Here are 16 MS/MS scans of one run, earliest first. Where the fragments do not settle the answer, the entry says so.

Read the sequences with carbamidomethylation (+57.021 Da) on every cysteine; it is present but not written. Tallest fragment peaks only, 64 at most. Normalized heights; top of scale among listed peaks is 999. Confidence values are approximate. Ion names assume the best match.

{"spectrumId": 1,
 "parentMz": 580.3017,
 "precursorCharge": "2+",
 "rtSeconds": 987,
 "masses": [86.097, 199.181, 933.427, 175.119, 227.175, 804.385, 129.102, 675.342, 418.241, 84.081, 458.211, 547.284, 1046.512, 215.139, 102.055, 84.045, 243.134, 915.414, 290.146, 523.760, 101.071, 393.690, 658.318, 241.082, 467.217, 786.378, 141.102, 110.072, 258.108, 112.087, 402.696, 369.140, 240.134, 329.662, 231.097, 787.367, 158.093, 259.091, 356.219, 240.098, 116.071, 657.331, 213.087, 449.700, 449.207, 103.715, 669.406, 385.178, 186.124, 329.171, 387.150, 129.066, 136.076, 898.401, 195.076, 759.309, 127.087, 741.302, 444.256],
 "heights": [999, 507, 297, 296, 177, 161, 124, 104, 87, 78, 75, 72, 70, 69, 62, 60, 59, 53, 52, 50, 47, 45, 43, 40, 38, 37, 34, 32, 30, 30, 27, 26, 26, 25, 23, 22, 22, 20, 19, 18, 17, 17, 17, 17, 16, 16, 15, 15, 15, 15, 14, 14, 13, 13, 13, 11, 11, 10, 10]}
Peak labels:
418.241 → y3 +RDK
547.284 → y4 +E
675.342 → y5 +Q
804.385 → y6 +E
402.696 → y6²⁺
1046.512 → y8 +EL
523.760 → y8²⁺
243.134 → b2 +LE
356.219 → b3 +L
129.102 → y1-H2O
657.331 → y5-H2O
658.318 → y5-NH3
329.171 → y5-H2O²⁺
329.662 → y5-NH3²⁺
786.378 → y6-H2O
393.690 → y6-H2O²⁺
215.139 → a2
240.098 → internal EQ-H2O
258.108 → internal EQ
369.140 → internal EQE-H2O
387.150 → internal EQE
84.045 → imm(E-H2O)
84.081 → imm(K-NH3)
86.097 → imm(L/I)
101.071 → imm(Q)
102.055 → imm(E)
112.087 → imm(R-NH3)
Best match: LELEQERDK
Probability correct: 95%
Could also be: none

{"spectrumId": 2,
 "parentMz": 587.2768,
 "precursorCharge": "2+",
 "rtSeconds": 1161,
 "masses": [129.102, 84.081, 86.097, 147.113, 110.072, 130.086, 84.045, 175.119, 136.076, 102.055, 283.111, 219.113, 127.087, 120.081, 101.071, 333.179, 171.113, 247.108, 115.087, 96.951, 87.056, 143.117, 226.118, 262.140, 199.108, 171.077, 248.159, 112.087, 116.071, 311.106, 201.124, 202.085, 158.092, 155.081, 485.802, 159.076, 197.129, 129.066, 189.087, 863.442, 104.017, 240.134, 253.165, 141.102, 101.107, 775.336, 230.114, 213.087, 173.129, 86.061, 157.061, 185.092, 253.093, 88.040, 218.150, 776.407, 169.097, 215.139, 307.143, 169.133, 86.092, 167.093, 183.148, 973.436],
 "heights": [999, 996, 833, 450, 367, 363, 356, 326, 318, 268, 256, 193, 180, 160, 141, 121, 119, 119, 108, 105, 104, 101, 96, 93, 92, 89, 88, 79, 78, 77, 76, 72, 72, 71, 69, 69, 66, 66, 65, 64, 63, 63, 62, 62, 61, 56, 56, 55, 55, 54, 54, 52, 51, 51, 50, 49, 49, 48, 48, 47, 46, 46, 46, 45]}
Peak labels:
147.113 → y1 +K
262.140 → y2 +D
333.179 → y3 +A
776.407 → y8
863.442 → y9 +S
311.106 → b2 +M(+15.99)Y
129.102 → y1-H2O
130.086 → y1-NH3
247.108 → b2-CH4SO
283.111 → a2
230.114 → internal SAA
84.081 → imm(K-NH3)
86.097 → imm(L/I)
88.040 → imm(D)
101.107 → imm(K)
136.076 → imm(Y)
Best match: M(+15.99)YSAASTIADK
Probability correct: 99%
Could also be: none

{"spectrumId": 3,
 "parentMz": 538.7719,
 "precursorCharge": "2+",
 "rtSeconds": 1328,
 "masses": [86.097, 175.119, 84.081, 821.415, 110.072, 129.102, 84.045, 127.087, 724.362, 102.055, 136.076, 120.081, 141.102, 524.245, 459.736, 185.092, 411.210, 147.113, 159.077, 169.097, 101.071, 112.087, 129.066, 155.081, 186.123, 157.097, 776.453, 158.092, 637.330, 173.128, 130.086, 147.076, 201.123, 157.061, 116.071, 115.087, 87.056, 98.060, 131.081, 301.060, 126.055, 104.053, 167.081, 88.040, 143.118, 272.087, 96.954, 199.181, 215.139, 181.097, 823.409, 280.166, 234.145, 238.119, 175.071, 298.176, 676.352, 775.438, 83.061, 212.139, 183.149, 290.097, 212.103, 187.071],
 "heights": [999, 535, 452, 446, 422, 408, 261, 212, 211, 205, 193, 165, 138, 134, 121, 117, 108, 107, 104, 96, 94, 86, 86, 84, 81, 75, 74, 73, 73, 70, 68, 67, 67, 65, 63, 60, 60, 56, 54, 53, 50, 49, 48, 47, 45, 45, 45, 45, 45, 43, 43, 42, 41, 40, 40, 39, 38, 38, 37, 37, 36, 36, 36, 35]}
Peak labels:
175.119 → y1 +R
524.245 → y4 +YAD
637.330 → y5 +I
724.362 → y6 +S
821.415 → y7 +P
411.210 → y7²⁺
459.736 → y8²⁺ +P
159.077 → b2 +TG
158.092 → y1-NH3
238.119 → b3-H2O
131.081 → a2
280.166 → internal PSI-H2O
298.176 → internal PSI
86.097 → imm(L/I)
88.040 → imm(D)
112.087 → imm(R-NH3)
136.076 → imm(Y)
Best match: TGPPSIYADR
Probability correct: 99%
Could also be: none

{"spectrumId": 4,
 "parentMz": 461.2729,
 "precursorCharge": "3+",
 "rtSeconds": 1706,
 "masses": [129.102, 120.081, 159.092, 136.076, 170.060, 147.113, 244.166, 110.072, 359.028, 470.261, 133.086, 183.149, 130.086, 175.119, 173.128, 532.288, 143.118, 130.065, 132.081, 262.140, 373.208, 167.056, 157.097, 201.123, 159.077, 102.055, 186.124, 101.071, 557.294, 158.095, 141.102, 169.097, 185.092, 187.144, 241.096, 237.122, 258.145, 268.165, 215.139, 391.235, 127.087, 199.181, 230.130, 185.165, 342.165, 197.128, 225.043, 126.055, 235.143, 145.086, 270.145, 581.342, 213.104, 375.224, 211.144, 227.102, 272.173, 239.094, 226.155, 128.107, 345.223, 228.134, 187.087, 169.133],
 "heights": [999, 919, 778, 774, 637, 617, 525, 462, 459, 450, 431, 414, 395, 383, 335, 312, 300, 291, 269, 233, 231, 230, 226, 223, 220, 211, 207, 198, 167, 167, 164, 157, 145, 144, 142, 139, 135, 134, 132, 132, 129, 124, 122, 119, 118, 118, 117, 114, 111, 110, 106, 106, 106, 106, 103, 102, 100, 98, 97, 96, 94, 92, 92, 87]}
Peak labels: no assignments
Best match: unassigned

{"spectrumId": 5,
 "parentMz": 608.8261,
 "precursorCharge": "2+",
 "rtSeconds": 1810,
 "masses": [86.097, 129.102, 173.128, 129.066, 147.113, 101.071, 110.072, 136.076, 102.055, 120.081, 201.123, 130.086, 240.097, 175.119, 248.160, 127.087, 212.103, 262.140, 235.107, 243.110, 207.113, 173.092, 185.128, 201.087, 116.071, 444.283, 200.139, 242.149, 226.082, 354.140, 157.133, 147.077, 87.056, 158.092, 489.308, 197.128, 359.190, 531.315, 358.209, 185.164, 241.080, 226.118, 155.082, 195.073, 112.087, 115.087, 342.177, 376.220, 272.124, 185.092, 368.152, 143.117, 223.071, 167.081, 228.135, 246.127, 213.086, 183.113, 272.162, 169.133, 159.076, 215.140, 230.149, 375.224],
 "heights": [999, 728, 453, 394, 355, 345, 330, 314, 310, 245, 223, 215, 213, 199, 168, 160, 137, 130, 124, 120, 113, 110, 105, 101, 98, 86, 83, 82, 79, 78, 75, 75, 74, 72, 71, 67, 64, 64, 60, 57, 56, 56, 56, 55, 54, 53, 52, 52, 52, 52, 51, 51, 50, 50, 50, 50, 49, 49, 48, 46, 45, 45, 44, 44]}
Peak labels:
147.113 → y1 +K
444.283 → y4 +PSL
531.315 → y5 +S
201.123 → b2 +SL
272.162 → b3 +A
129.102 → y1-H2O
130.086 → y1-NH3
183.113 → b2-H2O
173.128 → a2
272.124 → internal AEA
86.097 → imm(L/I)
102.055 → imm(E)
Best match: SLAEAVDSPSLK
Probability correct: 80%
Could also be: none

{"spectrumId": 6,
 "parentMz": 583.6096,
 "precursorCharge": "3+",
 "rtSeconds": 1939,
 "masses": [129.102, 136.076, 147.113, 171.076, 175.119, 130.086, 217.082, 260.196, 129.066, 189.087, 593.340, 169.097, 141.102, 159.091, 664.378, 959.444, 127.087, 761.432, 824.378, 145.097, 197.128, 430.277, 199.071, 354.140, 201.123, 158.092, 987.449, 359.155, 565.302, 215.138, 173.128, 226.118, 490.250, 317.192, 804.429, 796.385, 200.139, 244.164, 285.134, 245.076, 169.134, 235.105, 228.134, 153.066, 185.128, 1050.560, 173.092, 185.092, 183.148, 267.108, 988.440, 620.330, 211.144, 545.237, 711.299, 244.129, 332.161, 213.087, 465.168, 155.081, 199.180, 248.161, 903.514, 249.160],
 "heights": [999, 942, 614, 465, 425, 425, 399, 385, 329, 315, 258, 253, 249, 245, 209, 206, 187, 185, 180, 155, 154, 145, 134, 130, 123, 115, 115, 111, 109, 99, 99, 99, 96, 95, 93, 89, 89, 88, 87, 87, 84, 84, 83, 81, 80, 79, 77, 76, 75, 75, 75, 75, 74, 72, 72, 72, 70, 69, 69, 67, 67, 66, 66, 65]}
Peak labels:
147.113 → y1 +K
260.196 → y2 +I
490.250 → y4 +DD
804.429 → y6 +WK
1050.560 → y8 +FV
824.378 → y13²⁺
217.082 → b2 +TD
129.102 → y1-H2O
130.086 → y1-NH3
199.071 → b2-H2O
189.087 → a2
354.140 → internal SEH
359.155 → internal KDD
545.237 → internal WKDD
159.091 → imm(W)
Best match: TDESEHFVWKDDIK
Probability correct: 99%
Could also be: none

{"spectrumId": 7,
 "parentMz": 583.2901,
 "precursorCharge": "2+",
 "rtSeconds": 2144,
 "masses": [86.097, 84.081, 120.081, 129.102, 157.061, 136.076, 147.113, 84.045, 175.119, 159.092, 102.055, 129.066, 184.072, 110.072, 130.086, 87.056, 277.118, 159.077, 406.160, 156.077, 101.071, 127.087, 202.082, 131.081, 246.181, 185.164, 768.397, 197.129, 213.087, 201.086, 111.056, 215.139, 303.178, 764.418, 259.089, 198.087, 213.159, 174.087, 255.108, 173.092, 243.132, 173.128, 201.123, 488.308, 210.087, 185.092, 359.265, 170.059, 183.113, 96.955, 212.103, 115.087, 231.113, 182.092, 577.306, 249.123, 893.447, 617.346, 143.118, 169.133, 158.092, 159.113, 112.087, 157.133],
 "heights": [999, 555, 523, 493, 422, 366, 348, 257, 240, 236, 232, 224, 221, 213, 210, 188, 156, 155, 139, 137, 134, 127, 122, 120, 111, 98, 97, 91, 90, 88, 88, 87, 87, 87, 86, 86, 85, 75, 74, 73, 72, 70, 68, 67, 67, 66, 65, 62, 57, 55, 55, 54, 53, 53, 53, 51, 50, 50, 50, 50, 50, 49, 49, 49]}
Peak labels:
147.113 → y1 +K
488.308 → y4 +IVE
764.418 → y6 +EF
202.082 → b3 +SGG
129.102 → y1-H2O
130.086 → y1-NH3
184.072 → b3-H2O
255.108 → b4-H2O
174.087 → a3
406.160 → internal EEF
84.045 → imm(E-H2O)
84.081 → imm(K-NH3)
86.097 → imm(L/I)
102.055 → imm(E)
120.081 → imm(F)
Best match: SGGAEEFIVEK
Probability correct: 85%
Could also be: none

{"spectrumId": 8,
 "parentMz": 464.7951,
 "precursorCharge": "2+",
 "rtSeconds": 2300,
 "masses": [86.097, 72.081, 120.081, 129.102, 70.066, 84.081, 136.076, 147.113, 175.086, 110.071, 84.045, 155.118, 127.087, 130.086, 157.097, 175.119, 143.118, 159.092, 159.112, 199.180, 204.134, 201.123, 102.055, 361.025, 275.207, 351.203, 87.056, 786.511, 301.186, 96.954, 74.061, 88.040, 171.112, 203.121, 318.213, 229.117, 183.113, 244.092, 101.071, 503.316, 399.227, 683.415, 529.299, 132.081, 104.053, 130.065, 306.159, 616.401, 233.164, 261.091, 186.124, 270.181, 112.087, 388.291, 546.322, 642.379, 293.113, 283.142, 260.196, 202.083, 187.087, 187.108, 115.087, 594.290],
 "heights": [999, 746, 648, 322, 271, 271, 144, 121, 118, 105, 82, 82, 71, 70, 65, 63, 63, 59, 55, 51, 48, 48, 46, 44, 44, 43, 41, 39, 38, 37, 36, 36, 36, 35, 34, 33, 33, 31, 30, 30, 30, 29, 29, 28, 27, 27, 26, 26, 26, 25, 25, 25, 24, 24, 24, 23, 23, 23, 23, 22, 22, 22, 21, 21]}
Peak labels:
147.113 → y1 +K
260.196 → y2 +L
388.291 → y3 +K
503.316 → y4 +D
616.401 → y5 +L
786.511 → y7 +GI
129.102 → y1-H2O
130.086 → y1-NH3
115.087 → a2
84.081 → imm(K-NH3)
86.097 → imm(L/I)
88.040 → imm(D)
Best match: AAGILDKLK
Probability correct: 85%
Could also be: none

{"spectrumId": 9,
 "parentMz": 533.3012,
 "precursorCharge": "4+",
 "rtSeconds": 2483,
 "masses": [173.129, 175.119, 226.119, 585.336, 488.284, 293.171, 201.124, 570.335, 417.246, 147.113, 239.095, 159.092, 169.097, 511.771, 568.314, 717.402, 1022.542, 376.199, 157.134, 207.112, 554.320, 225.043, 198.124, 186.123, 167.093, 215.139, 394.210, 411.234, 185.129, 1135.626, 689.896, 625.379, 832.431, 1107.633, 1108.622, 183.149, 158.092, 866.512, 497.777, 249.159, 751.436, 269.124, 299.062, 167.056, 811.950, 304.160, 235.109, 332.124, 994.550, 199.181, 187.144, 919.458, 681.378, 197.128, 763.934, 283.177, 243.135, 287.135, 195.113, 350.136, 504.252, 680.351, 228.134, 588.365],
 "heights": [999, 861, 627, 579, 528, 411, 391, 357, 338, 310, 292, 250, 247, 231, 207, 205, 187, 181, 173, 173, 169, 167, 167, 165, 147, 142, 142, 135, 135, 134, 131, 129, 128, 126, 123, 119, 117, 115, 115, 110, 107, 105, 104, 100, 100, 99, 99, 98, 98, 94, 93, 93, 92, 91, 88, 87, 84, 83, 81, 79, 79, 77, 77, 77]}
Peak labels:
175.119 → y1 +R
304.160 → y2 +E
417.246 → y3 +L
488.284 → y4 +A
585.336 → y5 +P
293.171 → y5²⁺
866.512 → y8 +PAL
625.379 → y11²⁺ +QVR
689.896 → y12²⁺ +E
811.950 → y14²⁺ +PF
186.123 → b2 +GK
283.177 → b3 +P
411.234 → b4 +Q
681.378 → b12²⁺
158.092 → y1-NH3
287.135 → y2-NH3
568.314 → y5-NH3
751.436 → y7-H2O
169.097 → b2-NH3
394.210 → b4-NH3
Best match: GKPQPPFEQVRPALPALER
Probability correct: 99%
Could also be: none

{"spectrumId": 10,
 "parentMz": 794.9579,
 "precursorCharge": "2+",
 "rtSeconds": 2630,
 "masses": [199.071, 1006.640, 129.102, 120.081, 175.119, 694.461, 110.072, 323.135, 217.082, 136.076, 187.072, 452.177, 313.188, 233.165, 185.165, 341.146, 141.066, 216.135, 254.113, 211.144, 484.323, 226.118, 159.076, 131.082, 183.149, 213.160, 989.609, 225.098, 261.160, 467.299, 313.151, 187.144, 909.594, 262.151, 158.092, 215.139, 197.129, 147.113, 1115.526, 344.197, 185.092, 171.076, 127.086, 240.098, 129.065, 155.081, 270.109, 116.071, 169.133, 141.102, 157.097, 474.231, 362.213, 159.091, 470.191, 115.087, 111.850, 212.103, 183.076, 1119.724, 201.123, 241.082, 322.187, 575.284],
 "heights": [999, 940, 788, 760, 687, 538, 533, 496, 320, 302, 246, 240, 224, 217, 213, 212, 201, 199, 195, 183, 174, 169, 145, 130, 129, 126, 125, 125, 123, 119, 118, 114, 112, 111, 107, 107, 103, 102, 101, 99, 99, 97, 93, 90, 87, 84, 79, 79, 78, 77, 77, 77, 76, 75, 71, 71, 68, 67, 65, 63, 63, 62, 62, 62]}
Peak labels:
175.119 → y1 +R
484.323 → y4 +PLV
694.461 → y6 +PL
909.594 → y8 +SK
1006.640 → y9 +P
1119.724 → y10 +I
183.076 → b2 +(-17.03)-QA
254.113 → b3 +A
341.146 → b4 +S
470.191 → b5 +E
158.092 → y1-NH3
467.299 → y4-NH3
989.609 → y9-NH3
323.135 → b4-H2O
452.177 → b5-H2O
155.081 → a2
226.118 → a3
313.151 → a4
313.188 → internal PSK
Best match: (-17.03)-QAASEIPSKPLPLVR
Probability correct: 99%
Could also be: none

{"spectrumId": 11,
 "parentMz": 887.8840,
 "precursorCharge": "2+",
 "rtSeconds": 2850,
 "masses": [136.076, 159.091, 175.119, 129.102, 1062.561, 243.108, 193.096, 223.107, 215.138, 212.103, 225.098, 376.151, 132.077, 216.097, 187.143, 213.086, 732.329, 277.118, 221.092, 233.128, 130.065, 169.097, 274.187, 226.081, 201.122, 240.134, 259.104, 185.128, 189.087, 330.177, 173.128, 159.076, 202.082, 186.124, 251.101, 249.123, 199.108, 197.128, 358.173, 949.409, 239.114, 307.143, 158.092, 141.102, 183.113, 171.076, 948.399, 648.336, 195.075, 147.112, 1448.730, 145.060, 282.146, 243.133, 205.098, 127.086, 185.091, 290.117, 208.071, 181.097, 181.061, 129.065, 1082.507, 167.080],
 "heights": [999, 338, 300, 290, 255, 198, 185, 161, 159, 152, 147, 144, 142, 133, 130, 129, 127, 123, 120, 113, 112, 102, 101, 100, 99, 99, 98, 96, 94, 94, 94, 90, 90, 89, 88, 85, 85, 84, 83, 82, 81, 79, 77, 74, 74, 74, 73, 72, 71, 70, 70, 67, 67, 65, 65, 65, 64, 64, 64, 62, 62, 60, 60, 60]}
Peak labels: no assignments
Best match: not identified

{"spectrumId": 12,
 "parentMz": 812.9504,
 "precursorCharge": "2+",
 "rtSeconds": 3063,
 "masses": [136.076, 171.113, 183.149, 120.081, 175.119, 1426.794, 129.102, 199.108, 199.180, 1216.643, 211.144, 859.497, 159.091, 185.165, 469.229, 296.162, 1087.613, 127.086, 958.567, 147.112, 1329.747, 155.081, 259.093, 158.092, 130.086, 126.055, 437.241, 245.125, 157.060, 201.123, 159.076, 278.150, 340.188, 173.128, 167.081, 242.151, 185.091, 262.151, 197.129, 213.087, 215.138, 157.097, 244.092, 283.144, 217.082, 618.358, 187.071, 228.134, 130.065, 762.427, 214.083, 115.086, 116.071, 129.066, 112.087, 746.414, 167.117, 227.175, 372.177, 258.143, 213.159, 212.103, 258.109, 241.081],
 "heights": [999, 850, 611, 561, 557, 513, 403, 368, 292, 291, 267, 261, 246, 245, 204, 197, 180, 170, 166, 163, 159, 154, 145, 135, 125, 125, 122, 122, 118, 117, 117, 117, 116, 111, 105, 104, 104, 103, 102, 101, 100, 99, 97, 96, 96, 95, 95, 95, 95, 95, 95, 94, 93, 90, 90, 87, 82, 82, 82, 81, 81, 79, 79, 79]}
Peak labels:
175.119 → y1 +R
262.151 → y2 +S
618.358 → y6
746.414 → y7 +Q
859.497 → y8 +I
958.567 → y9 +V
1087.613 → y10 +E
1216.643 → y11 +E
1329.747 → y12 +I
1426.794 → y13 +P
762.427 → y14²⁺ +P
199.108 → b2 +TP
296.162 → b3 +P
158.092 → y1-NH3
245.125 → y2-NH3
278.150 → b3-H2O
171.113 → a2
258.143 → internal TGV
340.188 → internal PIE
372.177 → internal IEE
437.241 → internal PPIE
469.229 → internal PIEE
112.087 → imm(R-NH3)
Best match: TPPIEEVIQTGVVSR
Probability correct: 99%
Could also be: none

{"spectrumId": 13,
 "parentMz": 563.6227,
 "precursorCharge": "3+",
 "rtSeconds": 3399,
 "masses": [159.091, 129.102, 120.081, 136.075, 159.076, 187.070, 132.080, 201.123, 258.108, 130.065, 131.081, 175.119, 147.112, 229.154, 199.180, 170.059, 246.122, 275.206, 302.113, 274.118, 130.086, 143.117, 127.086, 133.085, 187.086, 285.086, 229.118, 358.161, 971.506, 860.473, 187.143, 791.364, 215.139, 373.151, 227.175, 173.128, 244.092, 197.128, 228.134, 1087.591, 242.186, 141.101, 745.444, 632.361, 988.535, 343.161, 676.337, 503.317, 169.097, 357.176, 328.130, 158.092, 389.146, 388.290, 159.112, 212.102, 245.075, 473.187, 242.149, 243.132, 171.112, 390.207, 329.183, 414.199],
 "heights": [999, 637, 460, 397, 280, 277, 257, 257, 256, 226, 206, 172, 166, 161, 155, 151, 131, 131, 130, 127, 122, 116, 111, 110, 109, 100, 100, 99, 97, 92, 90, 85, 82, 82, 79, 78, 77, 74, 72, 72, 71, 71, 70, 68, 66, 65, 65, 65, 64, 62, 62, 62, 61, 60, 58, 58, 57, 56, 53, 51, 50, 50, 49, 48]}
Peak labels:
147.112 → y1 +K
275.206 → y2 +K
388.290 → y3 +L
503.317 → y4 +D
632.361 → y5 +E
745.444 → y6 +L
860.473 → y7 +D
988.535 → y8 +Q
1087.591 → y9 +V
159.076 → b2 +AS
129.102 → y1-H2O
130.086 → y1-NH3
971.506 → y8-NH3
131.081 → a2
242.149 → internal AAV
258.108 → internal DAA
343.161 → internal VQD
357.176 → internal QDL
358.161 → internal DLE
373.151 → internal WDA
389.146 → internal SWD
414.199 → internal AVQD
473.187 → internal DLED
159.091 → imm(W)
Best match: ASWDAAVQDLEDLKK
Probability correct: 99%
Could also be: none

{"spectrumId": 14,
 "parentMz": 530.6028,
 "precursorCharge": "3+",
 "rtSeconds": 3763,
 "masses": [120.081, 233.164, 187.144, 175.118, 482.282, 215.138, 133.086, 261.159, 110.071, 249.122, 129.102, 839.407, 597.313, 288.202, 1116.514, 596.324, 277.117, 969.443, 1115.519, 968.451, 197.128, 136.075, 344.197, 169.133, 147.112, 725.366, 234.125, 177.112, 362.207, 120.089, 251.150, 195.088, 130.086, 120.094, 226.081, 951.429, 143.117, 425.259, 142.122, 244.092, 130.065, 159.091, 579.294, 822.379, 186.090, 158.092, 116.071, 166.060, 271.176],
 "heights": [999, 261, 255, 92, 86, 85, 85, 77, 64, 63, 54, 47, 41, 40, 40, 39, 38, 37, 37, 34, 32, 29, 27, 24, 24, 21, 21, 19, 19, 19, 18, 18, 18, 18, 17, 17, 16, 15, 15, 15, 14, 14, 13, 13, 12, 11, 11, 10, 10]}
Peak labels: no assignments
Best match: none found
Part of the spectrum fits: FLTLFENENGHIR/3 at m/z 530.61, with y1 175.118, b2 261.159, y2 288.202, b3 362.207, y3 425.259, y4 482.282, y5 596.324, y6 725.366, y7 839.407, y8 968.451, y9 1115.519

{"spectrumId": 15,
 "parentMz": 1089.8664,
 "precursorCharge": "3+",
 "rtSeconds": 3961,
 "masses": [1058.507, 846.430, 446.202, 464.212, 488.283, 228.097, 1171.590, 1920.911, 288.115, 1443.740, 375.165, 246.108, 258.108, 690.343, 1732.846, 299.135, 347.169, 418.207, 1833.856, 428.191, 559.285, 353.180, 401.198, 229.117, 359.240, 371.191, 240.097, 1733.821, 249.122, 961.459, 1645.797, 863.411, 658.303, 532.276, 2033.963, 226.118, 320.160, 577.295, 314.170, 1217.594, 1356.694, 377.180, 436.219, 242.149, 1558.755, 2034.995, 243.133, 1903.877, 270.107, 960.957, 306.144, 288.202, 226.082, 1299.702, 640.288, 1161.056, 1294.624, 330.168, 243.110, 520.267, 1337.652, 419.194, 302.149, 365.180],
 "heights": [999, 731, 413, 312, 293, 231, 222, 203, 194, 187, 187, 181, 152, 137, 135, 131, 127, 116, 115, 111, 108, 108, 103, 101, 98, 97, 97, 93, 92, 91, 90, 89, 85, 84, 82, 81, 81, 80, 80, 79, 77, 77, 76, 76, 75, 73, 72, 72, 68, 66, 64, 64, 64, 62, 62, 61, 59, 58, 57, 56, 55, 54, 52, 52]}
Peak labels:
288.202 → y2 +LR
359.240 → y3 +A
488.283 → y4 +E
690.343 → y6 +SD
846.430 → y8 +GV
961.459 → y9 +D
1058.507 → y10 +P
1171.590 → y11 +L
1356.694 → y13 +GK
1443.740 → y14 +S
1558.755 → y15 +D
1645.797 → y16 +S
1732.846 → y17 +S
1920.911 → y19 +ST
960.957 → y19²⁺
1161.056 → y23²⁺
1217.594 → y24²⁺ +L
246.108 → b3 +SGT
464.212 → b5 +FA
577.295 → b6 +I
1903.877 → y19-NH3
228.097 → b3-H2O
375.165 → b4-H2O
446.202 → b5-H2O
559.285 → b6-H2O
436.219 → a5
240.097 → internal EQ-H2O
242.149 → internal QL
243.133 → internal IE
249.122 → internal TF
258.108 → internal EQ
270.107 → internal PDG
302.149 → internal TFA-H2O
306.144 → internal GTF
314.170 → internal AIE
320.160 → internal TFA
330.168 → internal LSE
353.180 → internal IEQ-H2O
371.191 → internal IEQ
377.180 → internal GTFA
Best match: SGTFAIEQLSEALSTSSDSGKLPDGVSDEALR
Probability correct: 99%
Could also be: none

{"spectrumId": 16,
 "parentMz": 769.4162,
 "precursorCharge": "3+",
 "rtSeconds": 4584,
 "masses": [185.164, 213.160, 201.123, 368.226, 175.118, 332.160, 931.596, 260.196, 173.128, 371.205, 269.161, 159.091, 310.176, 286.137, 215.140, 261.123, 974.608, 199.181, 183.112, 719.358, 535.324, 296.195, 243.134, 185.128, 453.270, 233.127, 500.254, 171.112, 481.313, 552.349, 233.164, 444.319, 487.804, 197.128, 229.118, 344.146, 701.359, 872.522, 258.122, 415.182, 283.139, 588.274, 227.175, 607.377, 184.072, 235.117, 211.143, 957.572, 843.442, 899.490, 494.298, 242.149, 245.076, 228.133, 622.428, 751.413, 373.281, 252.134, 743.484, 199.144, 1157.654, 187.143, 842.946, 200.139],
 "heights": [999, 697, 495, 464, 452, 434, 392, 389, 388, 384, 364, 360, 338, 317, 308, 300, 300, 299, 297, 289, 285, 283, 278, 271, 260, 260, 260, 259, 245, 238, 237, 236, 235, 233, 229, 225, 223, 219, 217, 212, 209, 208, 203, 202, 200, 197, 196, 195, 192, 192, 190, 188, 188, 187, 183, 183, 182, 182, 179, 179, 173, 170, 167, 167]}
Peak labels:
260.196 → y2 +IK
373.281 → y3 +I
187.143 → y3²⁺
444.319 → y4 +A
743.484 → y6 +IW
872.522 → y7 +E
1157.654 → y10 +DGL
213.160 → b2 +LV
719.358 → b6
185.164 → a2
286.137 → internal AVD
332.160 → internal PYA
344.146 → internal VED
371.205 → internal IWA
415.182 → internal DGLE
159.091 → imm(W)
Best match: LVVEDYPYAVDGLEIWAIIK
Probability correct: 90%
Could also be: none

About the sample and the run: Protease: trypsin. Method used for fragmentation: HCD.